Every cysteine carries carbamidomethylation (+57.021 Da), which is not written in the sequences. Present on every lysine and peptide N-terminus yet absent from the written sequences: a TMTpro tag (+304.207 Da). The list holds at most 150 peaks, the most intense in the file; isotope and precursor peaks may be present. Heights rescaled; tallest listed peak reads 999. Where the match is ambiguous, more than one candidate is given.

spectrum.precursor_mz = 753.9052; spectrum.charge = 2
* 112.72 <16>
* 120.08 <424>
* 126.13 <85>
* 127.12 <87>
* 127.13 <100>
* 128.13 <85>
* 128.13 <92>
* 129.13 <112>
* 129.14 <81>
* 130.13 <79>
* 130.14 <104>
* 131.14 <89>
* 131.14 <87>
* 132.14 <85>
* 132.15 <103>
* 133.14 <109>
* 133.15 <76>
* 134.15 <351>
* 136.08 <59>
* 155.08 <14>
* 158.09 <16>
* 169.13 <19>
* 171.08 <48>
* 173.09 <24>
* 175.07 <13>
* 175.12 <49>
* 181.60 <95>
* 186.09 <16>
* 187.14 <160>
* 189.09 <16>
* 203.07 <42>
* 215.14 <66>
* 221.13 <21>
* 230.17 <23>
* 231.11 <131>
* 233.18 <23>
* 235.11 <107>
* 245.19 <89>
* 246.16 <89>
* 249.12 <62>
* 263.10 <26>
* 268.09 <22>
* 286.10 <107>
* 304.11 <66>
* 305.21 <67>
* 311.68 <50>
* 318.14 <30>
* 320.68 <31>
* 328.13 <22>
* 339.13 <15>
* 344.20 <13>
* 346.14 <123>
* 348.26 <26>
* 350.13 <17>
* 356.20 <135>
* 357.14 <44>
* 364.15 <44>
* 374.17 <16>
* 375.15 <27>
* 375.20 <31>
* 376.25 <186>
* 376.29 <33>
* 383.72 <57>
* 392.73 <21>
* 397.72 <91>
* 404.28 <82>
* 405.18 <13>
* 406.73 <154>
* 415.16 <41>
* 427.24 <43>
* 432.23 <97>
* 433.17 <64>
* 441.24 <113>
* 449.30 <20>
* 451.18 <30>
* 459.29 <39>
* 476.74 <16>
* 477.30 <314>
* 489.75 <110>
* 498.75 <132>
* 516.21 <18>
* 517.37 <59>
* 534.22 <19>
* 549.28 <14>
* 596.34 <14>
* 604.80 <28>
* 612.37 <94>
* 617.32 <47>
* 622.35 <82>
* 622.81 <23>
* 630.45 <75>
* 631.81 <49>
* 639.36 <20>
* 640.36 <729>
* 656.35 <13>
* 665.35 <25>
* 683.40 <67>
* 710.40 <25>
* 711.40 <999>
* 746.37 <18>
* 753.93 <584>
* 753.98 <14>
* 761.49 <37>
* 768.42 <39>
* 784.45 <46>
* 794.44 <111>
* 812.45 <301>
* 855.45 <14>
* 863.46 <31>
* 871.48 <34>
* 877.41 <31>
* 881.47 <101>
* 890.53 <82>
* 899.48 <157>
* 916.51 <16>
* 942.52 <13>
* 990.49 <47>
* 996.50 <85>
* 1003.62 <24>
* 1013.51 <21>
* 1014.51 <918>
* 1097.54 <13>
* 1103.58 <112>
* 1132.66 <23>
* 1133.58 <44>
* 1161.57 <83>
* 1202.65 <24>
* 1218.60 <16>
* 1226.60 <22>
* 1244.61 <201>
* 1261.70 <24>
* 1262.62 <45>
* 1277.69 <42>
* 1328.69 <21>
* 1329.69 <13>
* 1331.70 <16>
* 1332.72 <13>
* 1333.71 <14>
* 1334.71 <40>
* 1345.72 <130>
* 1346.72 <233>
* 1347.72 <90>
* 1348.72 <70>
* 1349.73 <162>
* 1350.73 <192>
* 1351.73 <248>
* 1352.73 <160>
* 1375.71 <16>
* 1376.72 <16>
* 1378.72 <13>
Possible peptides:
1. ATYATSDFTLL [confident, 99%]
Modified residues: only the fixed ones
Calculated monoisotopic mass: 1505.7938 Da
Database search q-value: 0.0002
Protein match: Protease 1 (P15636)
Residues: 312-322
Termini: one end was not made by the enzyme
Residues whose order the peaks leave open: none
Labelled peaks:
- y2 +LL, 245.19
- b1 +A, 376.25
- b2 +T, 477.30
- b3 +Y, 640.36
- b4 +A, 711.40
- b5 +T, 812.45
- b6 +S, 899.48
- b7 +D, 1014.51
- b8 +F, 1161.57
- b9 +T, 1262.62
- b10 +L, 1375.71
- b2-H2O, 459.29
- b3-H2O, 622.35
- b5-H2O, 794.44
- b6-H2O, 881.47
- b7-H2O, 996.50
- b9-H2O, 1244.61
- a1, 348.26
- a2, 449.30
- a3, 612.37
- a4, 683.40
- a5, 784.45
- a6, 871.48
- a8, 1133.58
- a10, 1347.72
- int(AT-H2O), 155.08
- int(TS-H2O), 171.08
- int(AT), 173.09
- int(SD-CO), 175.07
- int(TL-CO), 187.14
- int(TS), 189.09
- int(SD), 203.07
- int(TL), 215.14
- int(FT-CO), 221.13
- int(FT-H2O), 231.11
- int(YA), 235.11
- int(FT), 249.12
- int(DF), 263.10
- int(TSD-H2O), 286.10
- int(TSD), 304.11
- int(DFT-H2O), 346.14
- int(SDF), 350.13
- int(DFT), 364.15
- int(ATSD), 375.15
- int(TSDF), 451.18
- immonium F, 120.08
- immonium Y, 136.08
- cleaved tag, 305.21
- reporter, 126.13
- reporter, 127.12
- reporter, 127.13
- reporter, 128.13
- reporter, 128.13
- reporter, 129.13
- reporter, 129.14
- reporter, 130.13
- reporter, 130.14
- reporter, 131.14
- reporter, 131.14
- reporter, 132.14
- reporter, 132.15
- reporter, 133.14
- reporter, 133.15
- reporter, 134.15
- a10 isotope, 1348.72
- b10 isotope, 1376.72

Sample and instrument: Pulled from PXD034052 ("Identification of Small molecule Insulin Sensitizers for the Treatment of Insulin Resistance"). Species sampled: Mus musculus. Recorded for this sample: multiplex: pooled TMTpro-16plex channels of mixed experimental conditions. Enzyme used for proteolysis: trypsin. Instrument: Orbitrap Eclipse; fragmentation: HCD.